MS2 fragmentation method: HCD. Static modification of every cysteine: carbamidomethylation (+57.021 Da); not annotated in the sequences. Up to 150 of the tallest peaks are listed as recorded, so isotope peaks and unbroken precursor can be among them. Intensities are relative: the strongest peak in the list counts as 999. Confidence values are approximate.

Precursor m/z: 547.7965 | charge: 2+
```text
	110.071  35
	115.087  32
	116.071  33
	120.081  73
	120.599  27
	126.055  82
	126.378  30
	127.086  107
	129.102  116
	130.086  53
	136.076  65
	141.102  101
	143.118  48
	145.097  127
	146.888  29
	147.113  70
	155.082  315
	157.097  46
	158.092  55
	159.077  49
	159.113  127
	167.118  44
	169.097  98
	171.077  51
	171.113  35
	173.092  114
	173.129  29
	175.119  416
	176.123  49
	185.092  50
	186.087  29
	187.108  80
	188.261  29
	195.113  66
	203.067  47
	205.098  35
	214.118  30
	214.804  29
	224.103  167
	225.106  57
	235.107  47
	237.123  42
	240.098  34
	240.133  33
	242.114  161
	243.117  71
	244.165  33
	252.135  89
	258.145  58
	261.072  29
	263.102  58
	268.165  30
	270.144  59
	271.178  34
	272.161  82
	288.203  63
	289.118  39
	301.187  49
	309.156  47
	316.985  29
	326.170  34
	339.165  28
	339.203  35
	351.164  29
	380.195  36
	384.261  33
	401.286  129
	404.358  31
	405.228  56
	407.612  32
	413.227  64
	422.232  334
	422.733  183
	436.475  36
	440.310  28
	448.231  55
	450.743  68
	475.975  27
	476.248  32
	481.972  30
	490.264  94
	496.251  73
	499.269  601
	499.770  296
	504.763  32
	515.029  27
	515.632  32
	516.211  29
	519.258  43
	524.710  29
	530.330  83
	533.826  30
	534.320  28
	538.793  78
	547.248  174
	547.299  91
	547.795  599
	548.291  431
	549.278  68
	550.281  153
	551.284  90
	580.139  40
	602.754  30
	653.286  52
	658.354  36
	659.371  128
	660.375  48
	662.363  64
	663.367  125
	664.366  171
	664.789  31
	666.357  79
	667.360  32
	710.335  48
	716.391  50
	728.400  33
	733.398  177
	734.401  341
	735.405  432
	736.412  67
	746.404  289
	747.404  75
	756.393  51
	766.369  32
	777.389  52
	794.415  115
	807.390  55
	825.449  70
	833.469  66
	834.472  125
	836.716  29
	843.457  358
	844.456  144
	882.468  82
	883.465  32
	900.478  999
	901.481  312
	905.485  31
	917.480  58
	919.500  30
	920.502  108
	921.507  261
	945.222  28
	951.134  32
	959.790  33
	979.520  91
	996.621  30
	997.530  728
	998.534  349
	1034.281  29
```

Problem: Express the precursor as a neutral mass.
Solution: Multiplying (m/z − 1.00728) by 2 gives a neutral mass of 1093.578 Da.

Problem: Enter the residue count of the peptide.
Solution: Peptide length = 10 residues.

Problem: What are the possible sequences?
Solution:
- PPGPSEELLR (very strong, 99%)

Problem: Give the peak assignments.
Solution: 127.09 int(PG-CO); 155.08 int(PG); 157.10 int(PS-CO); 158.09 y1-NH3; 167.12 a2; 175.12 y1; 176.12 y1 13C; 185.09 int(PS); 195.11 b2; 224.10 int(GPS-H2O); 225.11 int(GPS-H2O) 13C; 242.11 int(GPS); 252.14 b3; 271.18 y2-NH3; 288.20 y2; 339.17 int(PGPS); 384.26 y3-NH3; 401.29 y3; 413.23 y7-H2O++; 422.23 y7++; 422.73 y7++ 13C; 450.74 y8++; 490.26 y9-H2O++; 499.27 y9++; 499.77 y9++ 13C; 530.33 y4; 538.79 precursor-H2O++; 547.80 precursor++; 659.37 y5; 660.38 y5 13C; 728.40 y6-H2O; 746.40 y6; 747.40 y6 13C; 807.39 b8; 825.45 y7-H2O; 843.46 y7; 844.46 y7 13C; 882.47 y8-H2O; 883.47 y8-H2O 13C; 900.48 y8; 901.48 y8 13C; 979.52 y9-H2O; 997.53 y9; 998.53 y9 13C